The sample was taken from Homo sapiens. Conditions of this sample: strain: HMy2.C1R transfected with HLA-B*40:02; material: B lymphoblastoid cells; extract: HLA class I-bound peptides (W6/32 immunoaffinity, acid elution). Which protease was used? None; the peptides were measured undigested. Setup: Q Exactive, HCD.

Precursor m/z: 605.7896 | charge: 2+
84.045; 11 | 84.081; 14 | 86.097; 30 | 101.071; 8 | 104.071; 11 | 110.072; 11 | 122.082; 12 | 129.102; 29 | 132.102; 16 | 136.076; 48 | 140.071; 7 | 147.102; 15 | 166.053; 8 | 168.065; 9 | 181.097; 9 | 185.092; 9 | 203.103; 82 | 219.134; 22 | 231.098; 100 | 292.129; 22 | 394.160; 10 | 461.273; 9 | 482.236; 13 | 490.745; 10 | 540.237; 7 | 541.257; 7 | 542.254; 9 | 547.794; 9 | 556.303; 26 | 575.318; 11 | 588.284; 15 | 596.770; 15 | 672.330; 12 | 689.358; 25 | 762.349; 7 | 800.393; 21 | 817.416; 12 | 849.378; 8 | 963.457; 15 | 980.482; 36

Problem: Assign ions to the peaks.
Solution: 231.10 -> b2; 203.10 -> a2; 136.08 -> imm Y; 980.48 -> y8; 86.10 -> imm L/I; 689.36 -> y6; 219.13 -> y2; 292.13 -> int(YQ); 800.39 -> y7-NH3; 132.10 -> y1; 963.46 -> y8-NH3; 84.08 -> imm K-NH3; 672.33 -> y6-NH3; 817.42 -> y7; 84.05 -> imm E-H2O; 575.32 -> y5; 490.75 -> y8^2+; 394.16 -> b3; 461.27 -> y4; 101.07 -> imm Q; 540.24 -> b9^2+

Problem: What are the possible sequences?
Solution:
#1 TEYQNNKNSL	near certain, 99%

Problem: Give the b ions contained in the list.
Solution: b2, b3 and b9.

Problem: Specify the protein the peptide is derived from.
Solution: COMM domain-containing protein 3 (COMMD3, Q9UBI1), residues 102 to 111.

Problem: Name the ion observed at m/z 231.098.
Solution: m/z 231.098 is identified as b2, representing the first 2 residues (TE), charge 1+.

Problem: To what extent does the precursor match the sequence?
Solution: The expected m/z is 605.7886, making the error +1.7 ppm.